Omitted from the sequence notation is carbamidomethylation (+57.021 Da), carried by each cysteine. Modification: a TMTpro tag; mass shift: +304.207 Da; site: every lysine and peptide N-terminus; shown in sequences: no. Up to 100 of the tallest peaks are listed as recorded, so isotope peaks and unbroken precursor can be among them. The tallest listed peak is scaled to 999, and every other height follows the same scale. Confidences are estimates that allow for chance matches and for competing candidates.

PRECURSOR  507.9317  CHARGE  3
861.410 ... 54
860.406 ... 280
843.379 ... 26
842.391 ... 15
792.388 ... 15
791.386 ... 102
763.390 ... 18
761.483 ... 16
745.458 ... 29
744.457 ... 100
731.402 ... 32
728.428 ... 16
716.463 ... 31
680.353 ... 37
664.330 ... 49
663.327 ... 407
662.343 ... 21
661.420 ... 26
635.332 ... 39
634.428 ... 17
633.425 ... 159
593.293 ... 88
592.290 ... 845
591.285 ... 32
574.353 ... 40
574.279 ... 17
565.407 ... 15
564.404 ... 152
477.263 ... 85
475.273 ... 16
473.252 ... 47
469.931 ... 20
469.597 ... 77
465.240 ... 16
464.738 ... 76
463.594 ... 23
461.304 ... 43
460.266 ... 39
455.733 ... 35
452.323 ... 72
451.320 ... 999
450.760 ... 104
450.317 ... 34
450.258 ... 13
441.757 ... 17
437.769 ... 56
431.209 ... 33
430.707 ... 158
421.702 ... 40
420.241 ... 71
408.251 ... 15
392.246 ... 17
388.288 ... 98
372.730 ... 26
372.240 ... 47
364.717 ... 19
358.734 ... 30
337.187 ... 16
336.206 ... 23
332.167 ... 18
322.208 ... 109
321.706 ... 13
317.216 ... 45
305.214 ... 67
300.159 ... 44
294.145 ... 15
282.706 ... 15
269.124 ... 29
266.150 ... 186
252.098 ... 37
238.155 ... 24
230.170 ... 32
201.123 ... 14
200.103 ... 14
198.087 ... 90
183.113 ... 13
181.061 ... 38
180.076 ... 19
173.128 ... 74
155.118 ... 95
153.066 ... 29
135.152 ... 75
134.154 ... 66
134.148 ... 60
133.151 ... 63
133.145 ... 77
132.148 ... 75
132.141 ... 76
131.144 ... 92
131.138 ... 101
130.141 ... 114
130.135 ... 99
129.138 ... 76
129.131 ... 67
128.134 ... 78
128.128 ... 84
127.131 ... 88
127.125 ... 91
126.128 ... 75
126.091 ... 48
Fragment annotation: y1 +K = 451.320, y2 +L = 564.404, y2^2 = 282.706, y3 +S[Phospho] = 731.402, b1 +D = 420.241, b2 +G = 477.263, b3 +D = 592.290, b4 +A = 663.327, b5 +Q = 791.386, y3-H3PO4 = 633.425, y3-H3PO4^2 = 317.216, y4-H3PO4 = 761.483, b3-H2O = 574.279, b6-H3PO4 = 860.406, a1 = 392.246, a4 = 635.332, a5 = 763.390, parent-H3PO4^3 = 475.273, internal AQ = 200.103, tag ion = 305.214, reporter = 126.128, reporter = 127.125, reporter = 127.131, reporter = 128.128, reporter = 128.134, reporter = 129.131, reporter = 129.138, reporter = 130.135, reporter = 130.141, reporter = 131.138, reporter = 131.144, reporter = 132.141, reporter = 132.148, reporter = 133.145, reporter = 133.151, reporter = 134.148, reporter = 134.154, reporter = 135.152, y1 isotope = 452.323, y2 isotope = 565.407, b3 isotope = 593.293, y3-H3PO4 isotope = 634.428, b4 isotope = 664.330, b5 isotope = 792.388, b6-H3PO4 isotope = 861.410
Top candidate: DGDAQS[Phospho]LK (99%)
Mods: phosphorylation on S6
Monoisotopic mass: 1520.7733 Da
Precursor mass error: -0.0 ppm
Explained intensity: 68%
Bond coverage: 7 of 7
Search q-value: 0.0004
Measured neutral mass: 1520.773 Da
Residues the ladder does not order: none

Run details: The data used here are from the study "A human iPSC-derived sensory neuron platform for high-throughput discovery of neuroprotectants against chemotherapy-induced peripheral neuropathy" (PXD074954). The biological material was derived from Homo sapiens. The study builds a human iPSC-derived sensory neuron model of paclitaxel-induced axon degeneration and screens kinase inhibitors for neuroprotection, identifying STE20 kinases (MAP4K4, MINK1, TNIK) as targets. This dataset holds the 24 high-pH reversed-phase fractions of one TMTpro 18plex phosphoproteome multiplex, in which the compared conditions are mixed within each run. The sample: run type: fraction series; extract: Fe-NTA phosphopeptide enrichment; fraction: 21. Proteolytic enzyme: trypsin. For these measurements the instrument was Orbitrap Ascend and fragmentation was done by HCD.